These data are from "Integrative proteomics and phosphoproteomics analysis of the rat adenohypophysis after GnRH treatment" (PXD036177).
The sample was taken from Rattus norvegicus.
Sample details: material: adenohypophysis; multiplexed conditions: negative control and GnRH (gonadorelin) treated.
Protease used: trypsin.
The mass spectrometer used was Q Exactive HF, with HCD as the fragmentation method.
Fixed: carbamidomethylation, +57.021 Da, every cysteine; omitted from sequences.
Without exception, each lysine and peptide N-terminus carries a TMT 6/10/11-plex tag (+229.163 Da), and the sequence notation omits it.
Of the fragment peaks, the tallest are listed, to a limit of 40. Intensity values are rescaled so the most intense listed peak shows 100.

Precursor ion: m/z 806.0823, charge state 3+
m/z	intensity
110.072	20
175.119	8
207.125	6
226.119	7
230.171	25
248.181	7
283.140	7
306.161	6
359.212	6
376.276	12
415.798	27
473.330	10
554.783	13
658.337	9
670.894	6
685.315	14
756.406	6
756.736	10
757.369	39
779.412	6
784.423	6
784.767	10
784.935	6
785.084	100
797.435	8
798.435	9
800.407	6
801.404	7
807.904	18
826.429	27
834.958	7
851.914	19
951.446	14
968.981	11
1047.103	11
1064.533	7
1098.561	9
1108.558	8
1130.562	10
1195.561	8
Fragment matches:
- 175.12: y1
- 306.16: y2
- 757.37: y6
- 951.45: y8
- 1064.53: y9
- 1195.56: y10
- 359.21: b1
- 658.34: b4
- 826.43: b6
- 1108.56: b9
- 798.44: a6
- 800.41: p-17^3+
- 226.12: internal GPA
- 283.14: internal QGP
- 110.07: Imm-H
- 230.17: whole tag
Rank 1: ENQGPAPQGIMIGHPPQEMR - 90%
Modified residues: only the fixed ones
Matched intensity: 38%
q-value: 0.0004
Order not fixed by the main ion series: N2-G4, P5-A6, P7-G9, G13-H14, P15-E18